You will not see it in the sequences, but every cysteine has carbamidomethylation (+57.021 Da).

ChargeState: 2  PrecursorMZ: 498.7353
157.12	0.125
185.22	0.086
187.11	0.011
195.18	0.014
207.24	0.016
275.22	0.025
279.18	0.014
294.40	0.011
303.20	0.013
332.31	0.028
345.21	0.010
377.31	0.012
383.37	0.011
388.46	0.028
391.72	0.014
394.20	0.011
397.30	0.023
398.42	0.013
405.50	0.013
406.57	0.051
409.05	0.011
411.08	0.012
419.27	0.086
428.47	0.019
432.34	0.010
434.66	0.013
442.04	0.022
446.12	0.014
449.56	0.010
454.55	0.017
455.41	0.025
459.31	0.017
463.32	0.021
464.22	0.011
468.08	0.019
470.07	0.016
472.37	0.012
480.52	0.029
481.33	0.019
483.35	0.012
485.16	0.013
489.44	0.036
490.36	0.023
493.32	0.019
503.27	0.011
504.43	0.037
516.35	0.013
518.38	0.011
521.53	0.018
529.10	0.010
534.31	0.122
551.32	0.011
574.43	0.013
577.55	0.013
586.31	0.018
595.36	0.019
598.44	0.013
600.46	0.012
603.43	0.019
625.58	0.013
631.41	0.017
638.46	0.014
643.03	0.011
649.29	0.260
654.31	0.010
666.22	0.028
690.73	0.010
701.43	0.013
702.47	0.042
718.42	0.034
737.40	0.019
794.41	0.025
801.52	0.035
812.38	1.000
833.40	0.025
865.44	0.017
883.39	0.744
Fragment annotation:
- 275.22: y3+ +GAK
- 332.31: y4+ +G
- 419.27: y5+ +S
- 534.31: y6+ +D
- 649.29: y7+ +D
- 812.38: y8+ +Y
- 883.39: y9+ +A
- 185.22: b2+ +IA
- 463.32: b4+ +YD
- 794.41: y8-H2O+
- 833.40: b9-NH3+
- 157.12: a2+
Call: IAYDDSGGAK
Posterior probability: 99%
Close rivals: none
Modifications: none | Molecular formula: C42H65N11O17 | Precursor mass error: +0.1 ppm | Explained intensity: 69% | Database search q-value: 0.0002 | Neutral mass: 995.456 Da

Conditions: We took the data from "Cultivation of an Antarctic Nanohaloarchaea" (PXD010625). Sample details: run type: fraction series; organism: Candidatus Nanohaloarchaeum antarcticus with Halorubrum lacusprofundi (enrichment co-culture); material: cells (whole cell protein extract); extract: SDS-PAGE gel slice, in-gel trypsin digest; fraction: gel slice 52-95 kDa. enzyme=trypsin. The experiment used Orbitrap Fusion Lumos as its mass spectrometer. MS2 resolution: low (0.5 m/z tolerance).